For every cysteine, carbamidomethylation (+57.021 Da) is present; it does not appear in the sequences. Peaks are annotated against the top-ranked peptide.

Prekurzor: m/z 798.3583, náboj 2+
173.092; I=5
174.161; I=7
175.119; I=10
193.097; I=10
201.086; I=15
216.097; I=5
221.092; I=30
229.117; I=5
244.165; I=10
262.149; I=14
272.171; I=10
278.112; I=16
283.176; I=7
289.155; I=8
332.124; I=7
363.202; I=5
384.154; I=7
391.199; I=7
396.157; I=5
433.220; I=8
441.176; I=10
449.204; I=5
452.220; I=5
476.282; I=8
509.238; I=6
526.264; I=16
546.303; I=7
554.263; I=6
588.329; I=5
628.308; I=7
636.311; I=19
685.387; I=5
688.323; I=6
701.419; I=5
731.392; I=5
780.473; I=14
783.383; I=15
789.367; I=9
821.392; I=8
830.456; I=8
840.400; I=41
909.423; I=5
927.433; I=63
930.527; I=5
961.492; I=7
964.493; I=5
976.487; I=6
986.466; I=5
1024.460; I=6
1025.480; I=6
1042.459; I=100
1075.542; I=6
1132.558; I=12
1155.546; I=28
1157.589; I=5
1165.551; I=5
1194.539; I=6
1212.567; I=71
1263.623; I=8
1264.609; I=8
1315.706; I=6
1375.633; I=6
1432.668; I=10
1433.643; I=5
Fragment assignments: 175.12 y1 +R; 262.15 y2 +S; 476.28 y4 +TI; 636.31 y5 +C; 783.38 y6 +F; 840.40 y7 +G; 927.43 y8 +S; 1042.46 y9 +D; 1155.55 y10 +L; 1212.57 y11 +G; 1375.63 y12 +Y; 688.32 y12++; 1432.67 y13 +G; 221.09 b2 +YG; 384.15 b3 +Y; 441.18 b4 +G; 554.26 b5 +L; 909.42 y8-H2O; 1024.46 y9-H2O; 1194.54 y11-H2O; 193.10 a2; 526.26 a5; 789.37 precursor-H2O++; 229.12 internal-LD; 278.11 internal-GYG; 391.20 internal-GYGL; 449.20 internal-YGLD
Interpretation: YGYGLDSGFCTISR (very strong, 99%)
Elemental formula: C70H102N18O23S | Monoisotopic mass: 1594.7086 Da | Precursor mass error: -4.1 ppm | Observed mass: 1594.702 Da | Residues whose order the peaks leave open: T11-I12

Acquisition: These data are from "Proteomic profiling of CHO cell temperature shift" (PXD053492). The sample under study is from Cricetulus griseus. Sample details: strain: CHO-K1 (monoclonal antibody producing); material: cells; medium: SFM-II; treatment: 37 °C (no shift). Protein digestion was performed with trypsin. The spectra come from Orbitrap Eclipse, and fragmentation was by HCD.